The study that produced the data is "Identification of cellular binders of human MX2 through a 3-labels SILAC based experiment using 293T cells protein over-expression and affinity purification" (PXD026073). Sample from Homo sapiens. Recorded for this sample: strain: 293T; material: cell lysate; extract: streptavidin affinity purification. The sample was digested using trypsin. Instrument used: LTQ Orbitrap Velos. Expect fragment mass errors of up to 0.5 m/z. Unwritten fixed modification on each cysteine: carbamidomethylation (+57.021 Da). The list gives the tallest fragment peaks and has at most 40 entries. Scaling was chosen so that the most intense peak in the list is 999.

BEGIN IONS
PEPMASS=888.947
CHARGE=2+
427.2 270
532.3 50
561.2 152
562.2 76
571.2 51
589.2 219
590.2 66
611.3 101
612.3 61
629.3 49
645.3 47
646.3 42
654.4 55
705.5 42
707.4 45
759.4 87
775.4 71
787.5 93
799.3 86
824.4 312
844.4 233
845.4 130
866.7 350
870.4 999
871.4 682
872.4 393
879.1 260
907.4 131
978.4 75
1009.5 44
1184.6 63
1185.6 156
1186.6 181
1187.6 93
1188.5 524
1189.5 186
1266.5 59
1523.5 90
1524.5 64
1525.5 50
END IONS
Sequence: SCFGHPLAPQALEDVK(+8)
How sure: probable
Modified residues: a heavy SILAC label on K16
Intensity explained: 52%
Bonds covered: 5 of 15
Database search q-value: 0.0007
Observed mass: 1775.879 Da
Residues whose order the peaks leave open: S1-H5, P6-L7, P9-A11, L12-D14, V15-K16
Fragment annotation:
561.2 a5
571.2 b5-18
589.2 b5
590.2 b5 M+1
611.3 y5
654.4 y12-18^2
799.3 b7
870.4 b8
871.4 b8 M+1
907.4 y8
978.4 y9
1188.5 y11
1189.5 y11 M+1
1523.5 b14
1524.5 b14 M+1